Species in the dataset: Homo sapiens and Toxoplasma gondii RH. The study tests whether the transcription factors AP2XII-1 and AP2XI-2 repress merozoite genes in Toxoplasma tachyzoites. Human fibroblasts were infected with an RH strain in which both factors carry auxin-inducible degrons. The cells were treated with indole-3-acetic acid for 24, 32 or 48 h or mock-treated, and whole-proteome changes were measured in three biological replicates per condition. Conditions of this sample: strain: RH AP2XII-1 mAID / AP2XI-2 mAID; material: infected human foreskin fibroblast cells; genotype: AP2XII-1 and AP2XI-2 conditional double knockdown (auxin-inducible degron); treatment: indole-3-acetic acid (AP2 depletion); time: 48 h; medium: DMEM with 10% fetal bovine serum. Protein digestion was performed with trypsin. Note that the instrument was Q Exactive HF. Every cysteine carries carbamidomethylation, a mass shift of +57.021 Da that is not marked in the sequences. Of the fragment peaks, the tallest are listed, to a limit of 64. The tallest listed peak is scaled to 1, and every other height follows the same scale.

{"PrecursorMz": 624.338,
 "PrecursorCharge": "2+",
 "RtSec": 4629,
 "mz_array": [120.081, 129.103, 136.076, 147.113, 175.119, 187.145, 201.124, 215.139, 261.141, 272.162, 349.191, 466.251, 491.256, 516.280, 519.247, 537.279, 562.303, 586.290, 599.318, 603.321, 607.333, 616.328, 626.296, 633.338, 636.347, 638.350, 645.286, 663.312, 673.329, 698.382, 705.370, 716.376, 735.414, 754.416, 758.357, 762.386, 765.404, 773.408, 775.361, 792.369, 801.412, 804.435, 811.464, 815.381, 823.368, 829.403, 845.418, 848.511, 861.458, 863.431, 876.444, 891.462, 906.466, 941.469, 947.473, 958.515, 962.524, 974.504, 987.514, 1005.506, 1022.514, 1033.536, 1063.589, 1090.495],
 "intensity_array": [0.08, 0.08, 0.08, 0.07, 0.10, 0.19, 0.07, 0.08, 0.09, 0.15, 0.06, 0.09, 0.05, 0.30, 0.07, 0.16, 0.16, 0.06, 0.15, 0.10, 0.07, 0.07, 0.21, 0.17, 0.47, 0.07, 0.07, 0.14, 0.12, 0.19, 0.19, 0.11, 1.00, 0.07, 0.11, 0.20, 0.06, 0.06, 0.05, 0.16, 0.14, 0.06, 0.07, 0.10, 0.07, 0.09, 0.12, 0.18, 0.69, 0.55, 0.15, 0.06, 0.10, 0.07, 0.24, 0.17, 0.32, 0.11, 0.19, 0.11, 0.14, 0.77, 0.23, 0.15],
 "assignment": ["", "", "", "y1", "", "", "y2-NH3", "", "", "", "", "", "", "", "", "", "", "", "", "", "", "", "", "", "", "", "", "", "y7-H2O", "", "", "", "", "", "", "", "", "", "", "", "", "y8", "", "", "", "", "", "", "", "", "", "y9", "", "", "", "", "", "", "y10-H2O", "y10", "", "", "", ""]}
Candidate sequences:
#1 KNNSLSLASDAK (likely, 80%)
Precursor neutral mass: 1246.661 Da